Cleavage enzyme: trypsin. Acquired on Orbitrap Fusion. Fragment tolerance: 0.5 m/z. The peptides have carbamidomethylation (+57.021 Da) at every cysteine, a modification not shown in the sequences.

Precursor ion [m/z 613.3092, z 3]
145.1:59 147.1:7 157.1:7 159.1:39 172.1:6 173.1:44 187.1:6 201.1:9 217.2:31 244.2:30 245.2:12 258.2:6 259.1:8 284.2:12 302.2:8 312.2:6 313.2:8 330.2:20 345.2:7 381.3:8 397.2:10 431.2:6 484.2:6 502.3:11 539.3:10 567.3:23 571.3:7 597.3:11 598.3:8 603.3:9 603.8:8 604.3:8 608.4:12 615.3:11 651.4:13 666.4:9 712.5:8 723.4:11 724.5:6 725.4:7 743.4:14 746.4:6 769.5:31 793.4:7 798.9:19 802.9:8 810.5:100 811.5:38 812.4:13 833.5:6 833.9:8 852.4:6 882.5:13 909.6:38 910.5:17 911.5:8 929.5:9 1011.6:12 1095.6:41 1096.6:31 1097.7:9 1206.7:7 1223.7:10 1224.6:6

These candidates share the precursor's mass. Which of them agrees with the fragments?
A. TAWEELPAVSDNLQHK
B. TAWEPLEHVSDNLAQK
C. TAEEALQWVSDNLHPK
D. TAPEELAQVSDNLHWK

The answer is TAEEALQWVSDNLHPK, option C. Ion matches (b and y): 5 for A, 6 for B, 17 for C and 5 for D.

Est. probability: 99%
Identified fragments: 145.1 (a2) | 147.1 (y1) | 159.1 (immonium W) | 173.1 (b2) | 244.2 (y2) | 284.2 (b3-H2O) | 302.2 (b3) | 381.3 (y3) | 431.2 (b4) | 484.2 (b5-H2O) | 502.3 (b5) | 539.3 (y9-H2O++) | 597.3 (b6-H2O) | 603.3 (y10-H2O++) | 608.4 (y5) | 615.3 (b6) | 723.4 (y6) | 724.5 (y6 iso1) | 725.4 (b7-H2O) | 743.4 (b7) | 793.4 (y7-NH3) | 810.5 (y7) | 811.5 (y7 iso1) | 833.5 (y14++) | 909.6 (y8) | 910.5 (y8 iso1) | 929.5 (b8) | 1011.6 (b9-NH3) | 1095.6 (y9) | 1096.6 (y9 iso1) | 1206.7 (y10-NH3) | 1223.7 (y10) | 1224.6 (y10 iso1)